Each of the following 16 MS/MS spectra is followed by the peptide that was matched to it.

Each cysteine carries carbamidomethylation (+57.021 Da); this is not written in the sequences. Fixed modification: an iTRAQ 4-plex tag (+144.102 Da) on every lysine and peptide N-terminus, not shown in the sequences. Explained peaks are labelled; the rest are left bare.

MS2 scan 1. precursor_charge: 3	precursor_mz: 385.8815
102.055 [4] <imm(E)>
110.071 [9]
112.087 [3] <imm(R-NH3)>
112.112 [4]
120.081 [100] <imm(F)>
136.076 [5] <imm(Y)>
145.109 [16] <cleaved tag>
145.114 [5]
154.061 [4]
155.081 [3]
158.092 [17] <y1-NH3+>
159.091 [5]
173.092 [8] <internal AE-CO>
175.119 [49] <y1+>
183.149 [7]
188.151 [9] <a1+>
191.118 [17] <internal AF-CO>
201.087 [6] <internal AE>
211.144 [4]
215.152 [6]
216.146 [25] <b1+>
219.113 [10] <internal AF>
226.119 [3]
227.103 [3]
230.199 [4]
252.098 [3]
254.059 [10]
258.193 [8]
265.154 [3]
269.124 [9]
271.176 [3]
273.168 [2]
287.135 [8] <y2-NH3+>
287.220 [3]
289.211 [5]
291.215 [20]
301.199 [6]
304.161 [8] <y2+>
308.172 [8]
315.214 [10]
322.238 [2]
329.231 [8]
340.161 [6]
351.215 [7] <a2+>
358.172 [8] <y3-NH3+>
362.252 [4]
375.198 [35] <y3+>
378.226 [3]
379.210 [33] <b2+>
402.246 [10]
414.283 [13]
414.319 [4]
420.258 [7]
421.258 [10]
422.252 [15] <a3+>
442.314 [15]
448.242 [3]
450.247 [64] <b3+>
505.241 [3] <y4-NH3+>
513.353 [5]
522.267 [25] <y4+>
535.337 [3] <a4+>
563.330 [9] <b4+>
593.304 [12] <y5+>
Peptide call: AYALAFAER (prob. 99%)
Mods: only the fixed ones; Calculated mass: 1154.6206 Da; Protein: Peroxisomal multifunctional enzyme type 2 (Hsd17b4, P51660); Organism: Mus musculus

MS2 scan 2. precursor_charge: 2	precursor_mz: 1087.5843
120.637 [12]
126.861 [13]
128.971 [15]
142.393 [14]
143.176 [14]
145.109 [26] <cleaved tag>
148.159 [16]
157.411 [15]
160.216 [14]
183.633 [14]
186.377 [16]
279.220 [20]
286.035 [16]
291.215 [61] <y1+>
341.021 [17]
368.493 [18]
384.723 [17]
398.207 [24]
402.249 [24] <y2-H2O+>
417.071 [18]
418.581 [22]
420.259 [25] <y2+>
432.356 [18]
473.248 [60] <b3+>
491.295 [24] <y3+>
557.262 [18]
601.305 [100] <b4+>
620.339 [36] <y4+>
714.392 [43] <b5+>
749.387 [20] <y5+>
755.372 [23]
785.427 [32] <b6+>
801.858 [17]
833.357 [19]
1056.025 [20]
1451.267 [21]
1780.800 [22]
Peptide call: AQEQLATALQNLEEAEK (prob. 99%)
Mods: only the fixed ones; Calculated mass: 2173.1470 Da; Protein: Tropomyosin alpha-4 chain (Tpm4, Q6IRU2); Organism: Mus musculus

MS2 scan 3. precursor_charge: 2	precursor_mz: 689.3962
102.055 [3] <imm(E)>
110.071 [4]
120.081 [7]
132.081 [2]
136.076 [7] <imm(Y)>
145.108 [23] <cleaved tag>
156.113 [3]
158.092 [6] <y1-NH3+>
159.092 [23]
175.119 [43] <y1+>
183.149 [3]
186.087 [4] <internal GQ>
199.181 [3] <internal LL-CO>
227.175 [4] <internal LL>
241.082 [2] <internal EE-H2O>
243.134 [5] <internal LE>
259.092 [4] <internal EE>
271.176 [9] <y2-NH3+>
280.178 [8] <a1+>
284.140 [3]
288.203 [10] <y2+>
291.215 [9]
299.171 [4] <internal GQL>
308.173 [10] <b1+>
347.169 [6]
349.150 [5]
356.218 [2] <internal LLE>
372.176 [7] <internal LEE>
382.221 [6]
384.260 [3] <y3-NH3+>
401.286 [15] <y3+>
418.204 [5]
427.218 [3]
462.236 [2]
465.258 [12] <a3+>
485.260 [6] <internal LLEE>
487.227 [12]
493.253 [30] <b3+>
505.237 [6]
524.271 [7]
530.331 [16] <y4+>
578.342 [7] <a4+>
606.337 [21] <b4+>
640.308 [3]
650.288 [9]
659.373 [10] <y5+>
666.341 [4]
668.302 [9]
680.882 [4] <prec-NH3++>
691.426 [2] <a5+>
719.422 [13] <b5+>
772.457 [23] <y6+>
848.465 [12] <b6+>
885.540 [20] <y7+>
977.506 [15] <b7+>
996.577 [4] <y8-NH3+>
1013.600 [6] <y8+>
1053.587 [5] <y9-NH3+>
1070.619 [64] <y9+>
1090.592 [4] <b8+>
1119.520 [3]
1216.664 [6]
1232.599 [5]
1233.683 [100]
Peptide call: YGQLLEELLR (prob. 99%)
Mods: only the fixed ones; Calculated mass: 1376.7786 Da; Protein: Rho guanine nucleotide exchange factor 40 (Arhgef40, Q3UPH7); Organism: Mus musculus

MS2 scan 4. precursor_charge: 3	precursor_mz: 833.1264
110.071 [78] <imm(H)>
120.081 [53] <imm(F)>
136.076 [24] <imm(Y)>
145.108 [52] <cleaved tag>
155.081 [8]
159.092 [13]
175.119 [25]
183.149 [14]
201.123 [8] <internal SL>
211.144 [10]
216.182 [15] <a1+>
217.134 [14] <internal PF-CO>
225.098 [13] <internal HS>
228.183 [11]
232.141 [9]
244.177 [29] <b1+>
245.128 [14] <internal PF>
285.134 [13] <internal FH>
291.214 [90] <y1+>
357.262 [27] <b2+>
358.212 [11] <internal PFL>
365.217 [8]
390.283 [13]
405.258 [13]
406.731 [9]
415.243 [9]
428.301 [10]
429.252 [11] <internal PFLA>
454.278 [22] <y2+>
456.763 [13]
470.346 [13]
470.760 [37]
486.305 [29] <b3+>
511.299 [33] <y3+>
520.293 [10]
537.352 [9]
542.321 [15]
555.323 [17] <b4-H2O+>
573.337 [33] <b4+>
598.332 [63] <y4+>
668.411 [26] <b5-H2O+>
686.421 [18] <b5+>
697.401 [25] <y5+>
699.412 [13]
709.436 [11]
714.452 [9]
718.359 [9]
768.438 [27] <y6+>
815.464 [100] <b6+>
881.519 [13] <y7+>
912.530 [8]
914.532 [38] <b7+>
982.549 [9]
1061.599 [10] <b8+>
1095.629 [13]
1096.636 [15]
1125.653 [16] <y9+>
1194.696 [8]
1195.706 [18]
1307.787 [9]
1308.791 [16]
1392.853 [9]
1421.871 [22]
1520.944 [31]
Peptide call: VLESLEVFHSSPFLAVSGYK (prob. 99%)
Mods: only the fixed ones; Calculated mass: 2496.3508 Da; Protein: Nuclear pore membrane glycoprotein 210-like (Nup210l, Q9D2F7); Organism: Mus musculus

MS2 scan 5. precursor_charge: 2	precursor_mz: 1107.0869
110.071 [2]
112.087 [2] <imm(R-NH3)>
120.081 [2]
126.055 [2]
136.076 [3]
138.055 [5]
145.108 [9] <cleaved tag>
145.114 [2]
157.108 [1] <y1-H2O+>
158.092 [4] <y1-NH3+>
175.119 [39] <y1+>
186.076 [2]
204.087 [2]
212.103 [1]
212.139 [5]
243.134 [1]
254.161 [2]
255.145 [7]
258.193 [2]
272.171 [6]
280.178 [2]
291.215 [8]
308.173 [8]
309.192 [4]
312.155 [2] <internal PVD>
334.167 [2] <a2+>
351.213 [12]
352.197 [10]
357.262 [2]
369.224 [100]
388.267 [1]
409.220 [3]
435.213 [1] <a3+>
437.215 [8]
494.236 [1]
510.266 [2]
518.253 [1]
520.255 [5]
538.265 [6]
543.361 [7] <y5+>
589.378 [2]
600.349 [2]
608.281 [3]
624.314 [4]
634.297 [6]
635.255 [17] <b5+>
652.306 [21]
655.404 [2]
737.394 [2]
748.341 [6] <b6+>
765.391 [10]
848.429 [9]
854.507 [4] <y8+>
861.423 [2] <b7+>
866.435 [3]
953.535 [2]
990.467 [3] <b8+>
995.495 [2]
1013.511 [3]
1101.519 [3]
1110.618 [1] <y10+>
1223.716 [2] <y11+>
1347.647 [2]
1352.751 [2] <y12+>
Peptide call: GCTGDLLEIQQPVDLAALR (prob. 90%)
Mods: only the fixed ones; Calculated mass: 2212.1644 Da; Protein: 5-oxoprolinase (Oplah, Q8K010); Organism: Mus musculus

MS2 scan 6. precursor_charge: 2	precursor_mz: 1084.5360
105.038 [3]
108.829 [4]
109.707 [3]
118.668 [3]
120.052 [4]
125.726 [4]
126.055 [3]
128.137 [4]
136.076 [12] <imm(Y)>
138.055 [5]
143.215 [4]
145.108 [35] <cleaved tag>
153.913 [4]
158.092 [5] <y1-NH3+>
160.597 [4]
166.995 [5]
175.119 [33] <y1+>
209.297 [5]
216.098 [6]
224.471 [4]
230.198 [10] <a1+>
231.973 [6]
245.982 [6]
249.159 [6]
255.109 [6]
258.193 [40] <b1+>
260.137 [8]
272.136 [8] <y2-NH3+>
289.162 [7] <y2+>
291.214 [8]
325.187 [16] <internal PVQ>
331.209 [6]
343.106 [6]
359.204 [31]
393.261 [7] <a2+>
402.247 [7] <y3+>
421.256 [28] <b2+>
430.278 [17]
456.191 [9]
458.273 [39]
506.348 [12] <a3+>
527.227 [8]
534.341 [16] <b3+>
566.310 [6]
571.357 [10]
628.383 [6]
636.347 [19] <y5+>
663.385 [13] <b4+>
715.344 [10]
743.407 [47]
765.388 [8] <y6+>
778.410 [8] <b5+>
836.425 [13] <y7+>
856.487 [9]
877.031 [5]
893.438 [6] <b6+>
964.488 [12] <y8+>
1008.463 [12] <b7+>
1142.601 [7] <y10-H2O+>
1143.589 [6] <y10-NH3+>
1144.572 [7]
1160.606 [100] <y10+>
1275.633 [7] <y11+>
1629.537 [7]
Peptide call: LYLEDDDPVQAEAYINR (prob. 99%)
Mods: only the fixed ones; Calculated mass: 2167.0555 Da; Protein: COP9 signalosome complex subunit 4 (Cops4, O88544); Organism: Mus musculus

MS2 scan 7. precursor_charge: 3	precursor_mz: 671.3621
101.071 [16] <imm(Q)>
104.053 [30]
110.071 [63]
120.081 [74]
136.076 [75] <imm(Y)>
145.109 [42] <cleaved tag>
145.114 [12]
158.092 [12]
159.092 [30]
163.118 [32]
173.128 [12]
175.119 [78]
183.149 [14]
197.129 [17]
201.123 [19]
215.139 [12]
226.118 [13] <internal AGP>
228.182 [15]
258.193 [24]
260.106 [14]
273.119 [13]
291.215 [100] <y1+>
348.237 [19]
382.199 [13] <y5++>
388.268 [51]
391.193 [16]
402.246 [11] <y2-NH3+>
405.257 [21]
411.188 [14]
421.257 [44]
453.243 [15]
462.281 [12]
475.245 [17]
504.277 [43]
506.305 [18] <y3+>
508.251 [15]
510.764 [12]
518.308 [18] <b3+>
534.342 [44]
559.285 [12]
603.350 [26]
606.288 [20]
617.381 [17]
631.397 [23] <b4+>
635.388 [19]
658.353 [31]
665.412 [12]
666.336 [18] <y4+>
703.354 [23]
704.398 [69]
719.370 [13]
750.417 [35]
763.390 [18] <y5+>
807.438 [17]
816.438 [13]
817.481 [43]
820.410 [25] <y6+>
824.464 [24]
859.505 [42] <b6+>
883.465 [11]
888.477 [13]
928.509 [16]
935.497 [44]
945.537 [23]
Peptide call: YPLLLDVYAGPCSQK (prob. 95%)
Mods: only the fixed ones; Calculated mass: 2011.0692 Da; Protein: Dipeptidyl peptidase 4 (Dpp4, P28843); Organism: Mus musculus
Likely interfering peptide: IYITDGQMQLTVLTDR [z=3] - y1+ 175.119, y3+ 391.193, b2+ 421.257, y4+ 504.277, b3+ 534.342, y5+ 603.350, b4+ 635.388, y6+ 704.398, b5+ 750.417, b6+ 807.438, y7+ 817.481, b7+ 935.497, y8+ 945.537

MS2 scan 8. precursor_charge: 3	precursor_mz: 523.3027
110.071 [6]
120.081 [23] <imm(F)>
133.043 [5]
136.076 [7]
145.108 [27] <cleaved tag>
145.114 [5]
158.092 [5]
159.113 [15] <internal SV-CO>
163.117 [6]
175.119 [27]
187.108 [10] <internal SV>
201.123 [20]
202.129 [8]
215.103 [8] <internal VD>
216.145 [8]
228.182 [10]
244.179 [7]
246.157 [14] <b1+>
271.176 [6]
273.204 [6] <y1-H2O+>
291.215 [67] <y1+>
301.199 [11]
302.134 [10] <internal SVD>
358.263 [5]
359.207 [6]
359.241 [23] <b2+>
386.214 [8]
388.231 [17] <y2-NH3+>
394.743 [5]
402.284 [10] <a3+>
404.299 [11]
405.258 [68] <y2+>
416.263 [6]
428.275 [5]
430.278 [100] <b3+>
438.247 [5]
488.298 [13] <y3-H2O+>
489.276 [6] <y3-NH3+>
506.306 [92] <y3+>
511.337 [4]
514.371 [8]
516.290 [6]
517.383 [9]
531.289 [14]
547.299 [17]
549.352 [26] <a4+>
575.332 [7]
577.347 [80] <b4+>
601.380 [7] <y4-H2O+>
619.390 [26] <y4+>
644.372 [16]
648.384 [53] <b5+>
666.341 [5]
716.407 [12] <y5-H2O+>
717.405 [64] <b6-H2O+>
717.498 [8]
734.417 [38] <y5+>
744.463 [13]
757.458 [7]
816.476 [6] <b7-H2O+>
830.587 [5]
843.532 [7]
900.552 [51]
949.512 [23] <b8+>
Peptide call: TLAFASVDLTNK (prob. 99%)
Mods: only the fixed ones; Calculated mass: 1566.8861 Da; Protein: Acyl-coenzyme A thioesterase 13 (Acot13, Q9CQR4); Organism: Mus musculus

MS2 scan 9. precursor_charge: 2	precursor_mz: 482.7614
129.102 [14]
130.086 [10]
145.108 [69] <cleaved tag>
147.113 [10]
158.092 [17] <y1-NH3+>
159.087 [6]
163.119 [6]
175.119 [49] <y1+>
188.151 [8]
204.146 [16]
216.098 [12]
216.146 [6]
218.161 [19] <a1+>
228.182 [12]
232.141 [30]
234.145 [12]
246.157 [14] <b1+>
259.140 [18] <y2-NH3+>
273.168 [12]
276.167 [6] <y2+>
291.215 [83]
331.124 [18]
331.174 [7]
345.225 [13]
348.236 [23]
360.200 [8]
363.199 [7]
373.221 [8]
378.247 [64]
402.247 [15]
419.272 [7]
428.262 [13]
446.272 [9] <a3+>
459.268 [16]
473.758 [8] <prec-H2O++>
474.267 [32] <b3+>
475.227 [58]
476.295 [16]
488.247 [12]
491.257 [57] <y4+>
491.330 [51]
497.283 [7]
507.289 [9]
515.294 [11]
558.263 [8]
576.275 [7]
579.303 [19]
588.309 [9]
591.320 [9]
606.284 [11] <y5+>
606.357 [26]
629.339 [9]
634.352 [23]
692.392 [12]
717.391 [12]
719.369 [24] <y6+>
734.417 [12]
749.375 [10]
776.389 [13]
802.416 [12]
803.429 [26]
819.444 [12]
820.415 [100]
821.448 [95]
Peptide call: TLDSQTR (prob. 99%)
Mods: only the fixed ones; Calculated mass: 963.5107 Da; Protein: Large proline-rich protein BAG6 (Bag6, Q9Z1R2); Organism: Mus musculus

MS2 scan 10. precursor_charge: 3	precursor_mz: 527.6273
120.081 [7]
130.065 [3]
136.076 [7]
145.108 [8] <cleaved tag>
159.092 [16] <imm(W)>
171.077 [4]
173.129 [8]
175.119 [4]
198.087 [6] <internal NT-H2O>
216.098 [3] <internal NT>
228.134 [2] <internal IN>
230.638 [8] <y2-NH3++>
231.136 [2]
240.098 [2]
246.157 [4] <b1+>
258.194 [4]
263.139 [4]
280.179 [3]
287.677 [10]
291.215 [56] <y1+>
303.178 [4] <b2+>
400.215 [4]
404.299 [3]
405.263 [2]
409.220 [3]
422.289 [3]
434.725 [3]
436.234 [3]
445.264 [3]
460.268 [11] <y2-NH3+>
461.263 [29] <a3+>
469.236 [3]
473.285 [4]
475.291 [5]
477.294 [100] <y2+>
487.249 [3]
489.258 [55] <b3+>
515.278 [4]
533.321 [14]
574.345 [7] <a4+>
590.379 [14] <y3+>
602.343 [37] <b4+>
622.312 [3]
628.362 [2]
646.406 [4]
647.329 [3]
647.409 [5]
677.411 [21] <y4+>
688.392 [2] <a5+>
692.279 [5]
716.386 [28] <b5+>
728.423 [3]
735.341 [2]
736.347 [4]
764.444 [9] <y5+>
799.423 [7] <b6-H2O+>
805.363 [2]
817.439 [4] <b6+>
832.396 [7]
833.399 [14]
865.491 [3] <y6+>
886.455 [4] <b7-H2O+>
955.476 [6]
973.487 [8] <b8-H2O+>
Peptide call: TGWINTSSIWK (prob. 99%)
Mods: only the fixed ones; Calculated mass: 1579.8602 Da; Protein: Isoleucine--tRNA ligase, mitochondrial (Iars2, Q8BIJ6); Organism: Mus musculus

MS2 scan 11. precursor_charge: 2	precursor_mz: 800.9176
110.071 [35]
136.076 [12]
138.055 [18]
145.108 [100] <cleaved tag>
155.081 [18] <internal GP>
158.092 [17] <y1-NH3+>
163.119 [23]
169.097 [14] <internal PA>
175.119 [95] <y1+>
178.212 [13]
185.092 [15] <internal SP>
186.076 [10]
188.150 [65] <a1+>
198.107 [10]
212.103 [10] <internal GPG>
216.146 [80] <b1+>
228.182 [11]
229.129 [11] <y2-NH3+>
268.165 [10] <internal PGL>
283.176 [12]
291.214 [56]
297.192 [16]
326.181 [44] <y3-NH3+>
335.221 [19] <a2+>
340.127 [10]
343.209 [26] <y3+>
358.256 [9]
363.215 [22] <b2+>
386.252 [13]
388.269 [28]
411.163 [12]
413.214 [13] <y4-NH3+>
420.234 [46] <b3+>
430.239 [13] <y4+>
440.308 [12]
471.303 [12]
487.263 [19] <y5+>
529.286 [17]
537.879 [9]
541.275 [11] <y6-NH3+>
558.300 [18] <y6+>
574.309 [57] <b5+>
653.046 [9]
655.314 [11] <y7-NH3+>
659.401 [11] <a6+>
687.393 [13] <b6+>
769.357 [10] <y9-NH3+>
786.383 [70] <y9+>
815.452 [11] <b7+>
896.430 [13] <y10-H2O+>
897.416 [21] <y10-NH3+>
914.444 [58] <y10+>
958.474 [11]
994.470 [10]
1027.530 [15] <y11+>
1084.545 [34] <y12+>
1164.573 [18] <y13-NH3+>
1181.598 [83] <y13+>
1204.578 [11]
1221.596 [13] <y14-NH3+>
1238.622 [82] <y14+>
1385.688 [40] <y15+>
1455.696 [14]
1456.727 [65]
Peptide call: AFGPGLQGGNAGSPAR (prob. 99%)
Mods: only the fixed ones; Calculated mass: 1599.8239 Da; Protein: Filamin-A (Flna, Q8BTM8); Organism: Mus musculus

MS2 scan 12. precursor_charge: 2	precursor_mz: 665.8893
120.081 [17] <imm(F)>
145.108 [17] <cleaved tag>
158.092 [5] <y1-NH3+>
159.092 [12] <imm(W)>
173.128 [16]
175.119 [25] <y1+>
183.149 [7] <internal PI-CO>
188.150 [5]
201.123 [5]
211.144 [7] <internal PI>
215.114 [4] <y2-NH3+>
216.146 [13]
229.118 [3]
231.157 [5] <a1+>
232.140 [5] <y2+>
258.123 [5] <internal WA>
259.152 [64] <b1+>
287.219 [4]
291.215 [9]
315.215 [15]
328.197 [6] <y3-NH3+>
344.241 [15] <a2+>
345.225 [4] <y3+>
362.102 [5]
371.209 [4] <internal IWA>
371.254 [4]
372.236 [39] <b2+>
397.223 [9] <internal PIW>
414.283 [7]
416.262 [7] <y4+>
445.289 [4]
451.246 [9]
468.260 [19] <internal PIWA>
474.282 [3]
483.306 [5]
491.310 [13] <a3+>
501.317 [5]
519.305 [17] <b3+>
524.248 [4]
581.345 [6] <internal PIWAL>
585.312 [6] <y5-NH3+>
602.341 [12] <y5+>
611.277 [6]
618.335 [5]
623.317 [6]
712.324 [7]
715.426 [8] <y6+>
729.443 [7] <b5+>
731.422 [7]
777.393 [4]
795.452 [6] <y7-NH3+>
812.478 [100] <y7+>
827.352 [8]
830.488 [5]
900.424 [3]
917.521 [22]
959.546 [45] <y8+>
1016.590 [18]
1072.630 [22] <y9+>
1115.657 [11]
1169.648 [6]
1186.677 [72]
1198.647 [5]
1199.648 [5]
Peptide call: NIFPIWALGR (prob. 99%)
Mods: only the fixed ones; Calculated mass: 1329.7679 Da; Protein: Lanosterol synthase (Lss, Q8BLN5); Organism: Mus musculus

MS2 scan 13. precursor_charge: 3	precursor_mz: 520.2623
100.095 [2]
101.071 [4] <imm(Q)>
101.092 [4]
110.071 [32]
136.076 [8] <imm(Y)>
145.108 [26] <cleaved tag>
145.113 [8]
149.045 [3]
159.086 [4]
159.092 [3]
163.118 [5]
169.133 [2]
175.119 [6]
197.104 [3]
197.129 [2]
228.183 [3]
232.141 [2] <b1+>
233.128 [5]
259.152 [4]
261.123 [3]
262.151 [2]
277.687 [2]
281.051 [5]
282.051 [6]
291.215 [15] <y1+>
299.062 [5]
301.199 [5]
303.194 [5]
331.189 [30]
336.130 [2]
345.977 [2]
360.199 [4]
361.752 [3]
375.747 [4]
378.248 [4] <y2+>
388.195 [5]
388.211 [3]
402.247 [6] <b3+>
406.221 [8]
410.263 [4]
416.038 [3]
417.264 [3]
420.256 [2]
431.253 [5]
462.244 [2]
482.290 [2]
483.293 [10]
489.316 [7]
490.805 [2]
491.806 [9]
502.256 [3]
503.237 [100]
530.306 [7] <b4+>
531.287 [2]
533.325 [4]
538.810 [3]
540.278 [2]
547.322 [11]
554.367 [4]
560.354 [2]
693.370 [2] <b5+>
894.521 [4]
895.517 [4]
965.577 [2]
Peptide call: SAVQYAECQSK (prob. 90%)
Mods: only the fixed ones; Calculated mass: 1557.7701 Da; Protein: Beta-mannosidase (Manba, Q8K2I4); Organism: Mus musculus

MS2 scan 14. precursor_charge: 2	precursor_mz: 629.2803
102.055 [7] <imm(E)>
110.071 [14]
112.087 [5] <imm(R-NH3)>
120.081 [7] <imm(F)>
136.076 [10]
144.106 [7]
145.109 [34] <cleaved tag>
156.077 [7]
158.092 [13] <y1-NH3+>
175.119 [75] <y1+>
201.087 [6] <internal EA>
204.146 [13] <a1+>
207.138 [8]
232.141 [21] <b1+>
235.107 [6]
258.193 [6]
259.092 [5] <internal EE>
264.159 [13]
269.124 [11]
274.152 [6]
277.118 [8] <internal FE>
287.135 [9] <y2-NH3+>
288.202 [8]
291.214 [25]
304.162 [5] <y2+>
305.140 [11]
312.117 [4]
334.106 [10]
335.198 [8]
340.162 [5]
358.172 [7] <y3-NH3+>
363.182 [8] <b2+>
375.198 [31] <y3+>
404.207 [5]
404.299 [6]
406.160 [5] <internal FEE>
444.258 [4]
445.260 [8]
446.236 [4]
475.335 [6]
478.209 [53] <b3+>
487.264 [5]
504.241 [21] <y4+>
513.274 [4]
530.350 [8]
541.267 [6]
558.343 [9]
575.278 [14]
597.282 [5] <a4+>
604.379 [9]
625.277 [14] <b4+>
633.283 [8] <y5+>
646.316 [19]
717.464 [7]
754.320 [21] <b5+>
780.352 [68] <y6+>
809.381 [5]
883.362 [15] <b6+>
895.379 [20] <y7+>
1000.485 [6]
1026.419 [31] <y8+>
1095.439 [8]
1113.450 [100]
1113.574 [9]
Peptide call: SMDFEEAER (prob. 99%)
Mods: only the fixed ones; Calculated mass: 1256.5465 Da; Protein: Thioredoxin-like protein 1 (Txnl1, Q8CDN6); Organism: Mus musculus

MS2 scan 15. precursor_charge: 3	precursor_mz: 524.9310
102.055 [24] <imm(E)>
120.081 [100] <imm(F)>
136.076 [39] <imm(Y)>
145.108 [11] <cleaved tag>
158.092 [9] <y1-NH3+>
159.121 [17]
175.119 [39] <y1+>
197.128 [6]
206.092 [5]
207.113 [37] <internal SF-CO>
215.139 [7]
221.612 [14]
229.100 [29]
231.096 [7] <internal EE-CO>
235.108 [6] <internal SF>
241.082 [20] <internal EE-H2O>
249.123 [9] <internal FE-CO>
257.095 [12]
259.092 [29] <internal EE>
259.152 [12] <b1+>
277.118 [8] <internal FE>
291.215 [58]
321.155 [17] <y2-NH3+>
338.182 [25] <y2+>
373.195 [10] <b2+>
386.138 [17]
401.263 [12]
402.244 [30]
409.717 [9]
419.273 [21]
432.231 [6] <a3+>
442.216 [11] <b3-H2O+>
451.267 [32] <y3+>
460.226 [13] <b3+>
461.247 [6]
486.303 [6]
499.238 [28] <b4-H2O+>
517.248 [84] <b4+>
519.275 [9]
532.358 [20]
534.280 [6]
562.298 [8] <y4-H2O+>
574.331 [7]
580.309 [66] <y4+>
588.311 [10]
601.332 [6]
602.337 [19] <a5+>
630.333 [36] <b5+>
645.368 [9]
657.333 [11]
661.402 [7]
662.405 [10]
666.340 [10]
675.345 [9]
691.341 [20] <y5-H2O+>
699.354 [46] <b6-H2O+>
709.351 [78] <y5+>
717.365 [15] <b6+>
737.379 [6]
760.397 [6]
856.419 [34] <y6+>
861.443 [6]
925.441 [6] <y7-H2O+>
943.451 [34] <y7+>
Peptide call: NNSGLSFEELYR (prob. 99%)
Mods: only the fixed ones; Calculated mass: 1571.7702 Da

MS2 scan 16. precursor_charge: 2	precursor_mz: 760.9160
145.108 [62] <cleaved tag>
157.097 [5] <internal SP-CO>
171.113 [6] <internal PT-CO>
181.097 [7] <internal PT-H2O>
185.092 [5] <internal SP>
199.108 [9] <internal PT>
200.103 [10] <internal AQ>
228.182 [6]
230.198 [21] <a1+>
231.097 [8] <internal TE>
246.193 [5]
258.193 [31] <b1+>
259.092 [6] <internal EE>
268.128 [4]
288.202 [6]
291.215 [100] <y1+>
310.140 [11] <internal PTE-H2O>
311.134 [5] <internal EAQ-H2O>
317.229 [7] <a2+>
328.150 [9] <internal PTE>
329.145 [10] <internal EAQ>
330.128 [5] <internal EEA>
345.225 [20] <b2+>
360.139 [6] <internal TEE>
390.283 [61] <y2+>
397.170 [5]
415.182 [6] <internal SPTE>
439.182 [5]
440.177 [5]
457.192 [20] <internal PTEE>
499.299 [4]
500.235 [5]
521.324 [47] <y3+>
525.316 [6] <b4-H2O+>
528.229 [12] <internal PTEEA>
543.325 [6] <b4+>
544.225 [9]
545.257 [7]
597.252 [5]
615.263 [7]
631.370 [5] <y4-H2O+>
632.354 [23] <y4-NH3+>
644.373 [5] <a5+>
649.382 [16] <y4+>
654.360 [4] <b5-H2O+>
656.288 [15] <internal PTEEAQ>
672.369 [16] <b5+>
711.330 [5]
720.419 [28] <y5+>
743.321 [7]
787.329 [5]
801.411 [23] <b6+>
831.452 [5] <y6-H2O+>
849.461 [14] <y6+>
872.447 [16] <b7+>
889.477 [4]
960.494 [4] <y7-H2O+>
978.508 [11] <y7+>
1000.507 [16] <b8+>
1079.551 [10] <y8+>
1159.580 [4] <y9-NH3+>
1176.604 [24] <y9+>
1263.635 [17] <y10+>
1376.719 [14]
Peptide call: LSPTEEAQMVK (prob. 99%)
Mods: only the fixed ones; Calculated mass: 1519.8160 Da; Protein: L-lactate dehydrogenase (Ldhal6b, Q8BVP2); Organism: Mus musculus

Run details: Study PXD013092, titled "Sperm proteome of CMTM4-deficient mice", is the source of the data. The sample is from Mus musculus. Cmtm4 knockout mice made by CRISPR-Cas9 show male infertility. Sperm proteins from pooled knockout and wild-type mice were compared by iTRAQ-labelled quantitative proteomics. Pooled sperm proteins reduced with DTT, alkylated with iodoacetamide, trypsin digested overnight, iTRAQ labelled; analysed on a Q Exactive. The sample: material: sperm; itraq mix: Cmtm4 knockout and wild type. Protein cleavage by trypsin. Tandem mass spectra were obtained on Q Exactive.